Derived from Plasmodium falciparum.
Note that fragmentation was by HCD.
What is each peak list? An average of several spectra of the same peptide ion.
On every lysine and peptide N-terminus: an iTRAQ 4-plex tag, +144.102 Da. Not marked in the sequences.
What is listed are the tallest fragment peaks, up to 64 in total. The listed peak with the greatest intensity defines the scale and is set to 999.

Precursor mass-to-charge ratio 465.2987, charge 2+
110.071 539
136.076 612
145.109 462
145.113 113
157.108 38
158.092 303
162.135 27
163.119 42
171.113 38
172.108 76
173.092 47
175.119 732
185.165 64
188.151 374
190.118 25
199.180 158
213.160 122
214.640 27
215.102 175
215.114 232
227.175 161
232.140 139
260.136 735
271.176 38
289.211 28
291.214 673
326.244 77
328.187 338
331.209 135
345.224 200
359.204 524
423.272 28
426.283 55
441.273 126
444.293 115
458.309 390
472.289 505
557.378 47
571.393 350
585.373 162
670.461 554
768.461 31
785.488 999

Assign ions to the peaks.
175.119 -> y(1), 232.140 -> y(2), 345.224 -> y(3), 458.309 -> y(4), 571.393 -> y(5), 670.461 -> y(6), 260.136 -> b(1), 359.204 -> b(2), 472.289 -> b(3), 585.373 -> b(4), 157.108 -> y(1)-H2O, 158.092 -> y(1)-NH3, 215.114 -> y(2)-NH3, 331.209 -> a(2), 444.293 -> a(3), 557.378 -> a(4), 171.113 -> int LG, 185.165 -> int VI-CO, 199.180 -> int IL-CO, 213.160 -> int VI, 227.175 -> int IL, 326.244 -> int VIL, 145.109 -> intact tag

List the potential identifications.
- DVILLGR	99%